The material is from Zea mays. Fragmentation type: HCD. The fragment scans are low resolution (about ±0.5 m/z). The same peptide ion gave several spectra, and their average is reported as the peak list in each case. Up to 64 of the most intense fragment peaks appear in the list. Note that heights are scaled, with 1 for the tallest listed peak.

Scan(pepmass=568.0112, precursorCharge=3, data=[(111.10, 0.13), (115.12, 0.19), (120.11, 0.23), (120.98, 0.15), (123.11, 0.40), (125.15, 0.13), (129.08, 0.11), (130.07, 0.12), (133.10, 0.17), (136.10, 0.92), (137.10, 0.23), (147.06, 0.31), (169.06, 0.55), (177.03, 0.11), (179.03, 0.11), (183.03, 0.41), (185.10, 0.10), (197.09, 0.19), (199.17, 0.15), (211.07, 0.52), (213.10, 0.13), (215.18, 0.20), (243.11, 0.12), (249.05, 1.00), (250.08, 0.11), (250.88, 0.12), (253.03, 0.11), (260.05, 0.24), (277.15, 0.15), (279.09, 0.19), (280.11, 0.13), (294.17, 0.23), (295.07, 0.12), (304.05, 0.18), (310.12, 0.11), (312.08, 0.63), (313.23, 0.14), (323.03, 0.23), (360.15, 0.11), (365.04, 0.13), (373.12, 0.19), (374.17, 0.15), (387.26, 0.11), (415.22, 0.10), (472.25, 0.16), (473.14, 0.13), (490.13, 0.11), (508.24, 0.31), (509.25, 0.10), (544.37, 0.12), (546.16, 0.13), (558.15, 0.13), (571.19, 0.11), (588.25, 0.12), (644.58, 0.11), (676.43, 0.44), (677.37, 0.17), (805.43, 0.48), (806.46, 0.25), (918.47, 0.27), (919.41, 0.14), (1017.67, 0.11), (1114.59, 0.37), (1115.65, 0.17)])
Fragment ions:
147.06,y1 +K
260.05,y2 +L
373.12,y3 +I
472.25,y4 +V
310.12,y5++ +F
676.43,y6 +G
805.43,y7 +E
918.47,y8 +L
1017.67,y9 +V
1114.59,y10 +P
277.15,b2 +YI
588.25,b5 +PLT
243.11,y2-NH3
249.05,a2
120.11,imm. F
136.10,imm. Y
677.37,y6 M+1
806.46,y7 M+1
919.41,y8 M+1
1115.65,y10 M+1
Peptide: YIPLTPVLEGFVILK - 99%
Modifications: none | Cleavages seen: 11 of 14 | Order not shown by the fragments: Y1-I2, P3-T5